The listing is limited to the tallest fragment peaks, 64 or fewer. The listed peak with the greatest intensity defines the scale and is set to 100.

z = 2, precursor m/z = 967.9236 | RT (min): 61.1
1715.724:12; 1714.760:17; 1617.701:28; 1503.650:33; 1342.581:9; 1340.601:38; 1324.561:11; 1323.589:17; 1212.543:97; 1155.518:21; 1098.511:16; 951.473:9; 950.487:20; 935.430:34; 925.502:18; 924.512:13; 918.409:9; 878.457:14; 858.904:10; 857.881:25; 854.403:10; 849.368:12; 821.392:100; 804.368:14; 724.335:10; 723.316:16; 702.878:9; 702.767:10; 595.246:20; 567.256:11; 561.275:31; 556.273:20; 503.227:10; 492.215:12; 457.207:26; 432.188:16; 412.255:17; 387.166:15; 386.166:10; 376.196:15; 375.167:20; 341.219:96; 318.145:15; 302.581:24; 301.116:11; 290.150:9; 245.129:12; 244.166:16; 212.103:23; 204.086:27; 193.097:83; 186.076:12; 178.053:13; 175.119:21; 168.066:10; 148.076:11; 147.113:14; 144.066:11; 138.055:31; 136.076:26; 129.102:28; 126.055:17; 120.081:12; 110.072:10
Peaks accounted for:
- y1, 175.119
- y3, 376.196
- y5, 561.275
- y6, 724.335
- y7, 821.392
- y8, 935.430
- y9, 1098.511
- y10, 1155.518
- y11, 1212.543
- y12, 1340.601
- y13, 1503.650
- y14, 1617.701
- y15, 1714.760
- y15^2, 857.881
- b2, 318.145
- b3, 432.188
- b4, 595.246
- b5, 723.316
- y7-NH3, 804.368
- y8-NH3, 918.409
- y12-NH3, 1323.589
- y15-NH3^2, 849.368
- a1, 193.097
- a2, 290.150
- a4, 567.256
- PN internal, 212.103
- PNY internal, 375.167
- GQSN internal, 387.166
- PNYQ internal, 503.227
- imm(Y), 136.076
Likeliest peptide: [+57.0215]-YPNYQGGYNPYGQSNR
Estimated confidence: probable, 85%
Elemental formula: C85H115N25O28
Calculated monoisotopic mass: 1933.8343 Da
Precursor mass error: -0.9 ppm
Intensity explained: 58%
Bonds covered: 13 of 15
Protein match: Uncharacterized protein (GEV33_007796, A0A8J6HHZ0)
Species: Tenebrio molitor
Observed mass: 1933.833 Da

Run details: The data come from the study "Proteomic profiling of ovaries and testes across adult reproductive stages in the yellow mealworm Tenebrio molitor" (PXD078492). The origin of the sample is Tenebrio molitor. Recorded for this sample: material: ovary; time: 1 days post-eclosion. Protein cleavage by trypsin. Acquisition details: instrument Q Exactive HF, fragmentation HCD.